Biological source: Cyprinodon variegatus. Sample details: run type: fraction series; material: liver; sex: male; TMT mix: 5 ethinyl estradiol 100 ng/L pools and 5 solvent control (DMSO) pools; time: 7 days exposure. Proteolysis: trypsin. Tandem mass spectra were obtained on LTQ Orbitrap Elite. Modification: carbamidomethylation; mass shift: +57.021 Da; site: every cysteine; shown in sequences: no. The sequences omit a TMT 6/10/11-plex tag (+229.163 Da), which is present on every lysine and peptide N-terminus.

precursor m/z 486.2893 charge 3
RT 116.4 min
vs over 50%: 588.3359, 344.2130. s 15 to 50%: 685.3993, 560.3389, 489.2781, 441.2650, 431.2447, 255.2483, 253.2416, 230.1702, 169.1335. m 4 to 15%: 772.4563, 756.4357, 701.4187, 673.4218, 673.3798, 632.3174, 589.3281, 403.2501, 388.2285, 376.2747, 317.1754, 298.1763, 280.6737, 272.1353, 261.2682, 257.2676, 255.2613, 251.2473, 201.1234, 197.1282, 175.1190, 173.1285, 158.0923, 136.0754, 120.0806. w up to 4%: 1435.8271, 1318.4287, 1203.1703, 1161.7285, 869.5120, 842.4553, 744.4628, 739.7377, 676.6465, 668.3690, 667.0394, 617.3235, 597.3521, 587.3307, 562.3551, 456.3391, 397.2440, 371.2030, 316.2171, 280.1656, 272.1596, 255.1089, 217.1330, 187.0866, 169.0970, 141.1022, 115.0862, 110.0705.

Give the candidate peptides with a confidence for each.
NPFLAPVTVNR
Probability correct: 99%

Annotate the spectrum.
175.1190 [y1]; 388.2285 [y3]; 489.2781 [y4]; 685.3993 [y6]; 756.4357 [y7]; 344.2130 [b1]; 441.2650 [b2]; 588.3359 [b3]; 701.4187 [b4]; 772.4563 [b5]; 869.5120 [b6]; 158.0923 [y1-NH3]; 272.1353 [y2-NH3]; 371.2030 [y3-NH3]; 668.3690 [y6-NH3]; 316.2171 [a1]; 560.3389 [a3]; 673.4218 [a4]; 744.4628 [a5]; 141.1022 [int. AP-CO]; 169.0970 [int. AP]; 169.1335 [int. PV-CO]; 173.1285 [int. VT-CO]; 197.1282 [int. PV]; 201.1234 [int. VT]; 280.1656 [int. PVT-H2O]; 298.1763 [int. PVT]; 397.2440 [int. PVTV]; 120.0806 [Imm-F]; 230.1702 [whole tag]

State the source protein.
NADPH--cytochrome P450 reductase (POR, A0A3Q2CN51), residues 281 to 291.